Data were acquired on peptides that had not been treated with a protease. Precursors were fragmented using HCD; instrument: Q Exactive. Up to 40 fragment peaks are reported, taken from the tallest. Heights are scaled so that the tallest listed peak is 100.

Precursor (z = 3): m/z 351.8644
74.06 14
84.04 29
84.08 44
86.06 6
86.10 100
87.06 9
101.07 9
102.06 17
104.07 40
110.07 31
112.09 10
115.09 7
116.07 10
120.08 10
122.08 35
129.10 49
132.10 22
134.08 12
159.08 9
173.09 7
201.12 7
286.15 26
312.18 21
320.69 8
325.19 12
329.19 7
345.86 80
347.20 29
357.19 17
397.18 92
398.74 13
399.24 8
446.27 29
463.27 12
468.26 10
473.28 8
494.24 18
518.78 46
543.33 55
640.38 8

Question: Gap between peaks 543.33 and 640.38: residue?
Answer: Gap: 97.05 | Match: proline (P) | Residue mass: 97.05

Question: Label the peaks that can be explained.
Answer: 74.06 Imm-T, 84.04 Imm-E-H2O, 101.07 a1, 102.06 y1-H2O, 112.09 Imm-R-NH3, 173.09 y2-H2O, 286.15 ER internal, 312.18 y6-NH3++, 320.69 y6++, 329.19 y3-H2O, 345.86 prec-H2O+++, 347.20 y3, 397.18 b3-NH3, 398.74 y7++, 446.27 y4, 463.27 y8++, 494.24 b4-NH3, 543.33 y5, 640.38 y6

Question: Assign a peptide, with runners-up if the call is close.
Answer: QERPPVRAT
How sure: very strong, 99%

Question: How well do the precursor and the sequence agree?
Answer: Theory gives m/z 351.8648; the error is then -1.3 ppm.

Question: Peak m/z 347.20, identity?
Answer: What appears at m/z 347.20 is y3, namely the last 3 residues (RAT), charge 1+.

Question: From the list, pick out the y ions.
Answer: y3, y4, y5, y6, y7 and y8.